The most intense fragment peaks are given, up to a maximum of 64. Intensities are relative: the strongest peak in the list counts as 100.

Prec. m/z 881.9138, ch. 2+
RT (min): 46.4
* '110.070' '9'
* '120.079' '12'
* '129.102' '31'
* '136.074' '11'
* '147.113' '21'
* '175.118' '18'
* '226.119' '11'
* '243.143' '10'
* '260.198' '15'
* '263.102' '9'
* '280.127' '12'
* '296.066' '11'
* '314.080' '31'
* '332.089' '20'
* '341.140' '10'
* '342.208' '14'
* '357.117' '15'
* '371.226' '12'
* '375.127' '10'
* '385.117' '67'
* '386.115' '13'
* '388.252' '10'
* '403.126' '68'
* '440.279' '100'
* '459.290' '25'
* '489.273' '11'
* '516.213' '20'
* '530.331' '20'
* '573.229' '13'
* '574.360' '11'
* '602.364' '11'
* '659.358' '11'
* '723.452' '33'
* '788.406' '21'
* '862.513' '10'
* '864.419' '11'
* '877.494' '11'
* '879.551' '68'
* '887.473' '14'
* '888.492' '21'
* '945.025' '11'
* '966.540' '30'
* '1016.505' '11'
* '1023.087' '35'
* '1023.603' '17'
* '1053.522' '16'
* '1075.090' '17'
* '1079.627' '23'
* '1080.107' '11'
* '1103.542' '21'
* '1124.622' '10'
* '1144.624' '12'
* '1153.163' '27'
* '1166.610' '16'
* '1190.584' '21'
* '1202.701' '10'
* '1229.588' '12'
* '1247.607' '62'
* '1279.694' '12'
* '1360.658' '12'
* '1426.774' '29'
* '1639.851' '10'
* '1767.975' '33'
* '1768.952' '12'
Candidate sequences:
1. C[Pyro-carbamidomethyl]TSALGSSEVEEAAQLK	0.70
Explained peaks:
ion	m/z
y1	147.113
y2	260.198
y3	388.252
y4	459.290
y5	530.331
y6	659.358
y7	788.406
y8	887.473
y9	1016.505
y10	1103.542
y11	1190.584
y12	1247.607
b3	332.089
b4	403.126
b5	516.213
b6	573.229
y1-H2O	129.102
y3-NH3	371.226
y12-H2O	1229.588
b3-H2O	314.080
b4-H2O	385.117

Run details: The biological source of the sample is Bos taurus. Rumen epithelium ground in liquid nitrogen, lysed in urea buffer, reduced, alkylated, acetone precipitated, trypsin digested and C18 desalted. Label-free nanoLC-MS/MS on a C18 column with a Q Exactive HF, data-dependent top-40 HCD. The sample: strain: Holstein; material: rumen epithelium. Digestion protease: trypsin. Acquisition details: instrument Q Exactive HF, fragmentation HCD.